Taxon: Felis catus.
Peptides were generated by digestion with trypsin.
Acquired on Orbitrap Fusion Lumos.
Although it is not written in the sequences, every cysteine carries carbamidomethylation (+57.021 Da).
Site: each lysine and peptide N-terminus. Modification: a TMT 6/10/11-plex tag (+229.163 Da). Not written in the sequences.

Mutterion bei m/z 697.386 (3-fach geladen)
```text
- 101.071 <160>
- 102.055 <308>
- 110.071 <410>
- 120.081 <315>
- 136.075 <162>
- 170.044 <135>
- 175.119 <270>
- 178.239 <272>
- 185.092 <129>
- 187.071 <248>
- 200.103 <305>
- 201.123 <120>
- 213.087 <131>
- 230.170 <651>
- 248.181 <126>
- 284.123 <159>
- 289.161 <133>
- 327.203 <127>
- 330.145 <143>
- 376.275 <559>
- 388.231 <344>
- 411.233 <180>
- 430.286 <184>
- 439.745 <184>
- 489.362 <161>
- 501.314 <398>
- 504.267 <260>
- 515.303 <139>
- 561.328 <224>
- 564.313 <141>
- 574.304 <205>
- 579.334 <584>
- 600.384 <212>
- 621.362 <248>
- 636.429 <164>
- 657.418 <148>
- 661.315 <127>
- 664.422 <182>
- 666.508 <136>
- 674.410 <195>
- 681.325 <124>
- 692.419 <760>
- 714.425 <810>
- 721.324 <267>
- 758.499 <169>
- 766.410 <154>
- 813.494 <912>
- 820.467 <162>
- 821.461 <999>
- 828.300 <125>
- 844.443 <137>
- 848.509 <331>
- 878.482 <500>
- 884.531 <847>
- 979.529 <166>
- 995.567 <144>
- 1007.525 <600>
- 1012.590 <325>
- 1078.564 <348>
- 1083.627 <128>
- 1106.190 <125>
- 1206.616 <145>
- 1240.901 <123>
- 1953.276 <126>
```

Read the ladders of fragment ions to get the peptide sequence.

The uncharged mass of the precursor at m/z 697.386 (3+) is 2089.136 Da.

Start at 19.018 (water plus a proton) and follow the y series from the C-terminus:
y1 175.119: +156.101 = R
y2 289.161: +114.042 = N
y3 388.231: +99.070 = V
y4 501.314: +113.083 = L/I
y5 600.384: +99.070 = V
y6 714.425: +114.041 = N
y7 813.494: +99.069 = V
y8 884.531: +71.037 = A
y9 1012.590: +128.059 = Q
y10 1083.627: +71.037 = A
Remaining mass between the last y ion and MH+: 1006.52 = a stretch of undetermined residues

The b series goes from the N-terminus, and its starting value is a proton (1.007):
b? 579.334: +578.327 = a stretch of undetermined residues
b? 692.419: +113.085 = L/I
b? 821.461: +129.042 = a mass that would fit E
b? 878.482: +57.021 = G
b? 1007.525: +129.043 = E
b? 1078.564: +71.039 = A
b? 1206.616: +128.052 = Q

That gives [578.327]L[129.042]GEAQAVNVLVNR; these steps do not settle the rest. Mass does not tell L from I, so L stands for either.

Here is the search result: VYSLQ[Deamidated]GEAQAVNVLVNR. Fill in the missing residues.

578.327 = [TMT6plex]-VYS (calculated 578.327)
129.042 = Q[Deamidated] (calculated 129.043)
Peptide mass: 2089.137 Da (calculated).

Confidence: 0.99
Peak annotations: 101.071 = immonium Q | 102.055 = immonium E | 136.075 = immonium Y | 175.119 = y(1) | 187.071 = int Q[Deamidated]G | 200.103 = int AQ | 201.123 = int SL | 230.170 = cleaved tag | 289.161 = y(2) | 327.203 = int NVL | 388.231 = y(3) | 501.314 = y(4) | 561.328 = b(3)-18 | 579.334 = b(3) | 600.384 = y(5) | 664.422 = a(4) | 674.410 = b(4)-18 | 692.419 = b(4) | 714.425 = y(6) | 813.494 = y(7) | 821.461 = b(5) | 878.482 = b(6) | 884.531 = y(8) | 979.529 = a(7) | 995.567 = y(9)-17 | 1007.525 = b(7) | 1012.590 = y(9) | 1078.564 = b(8) | 1083.627 = y(10) | 1206.616 = b(9)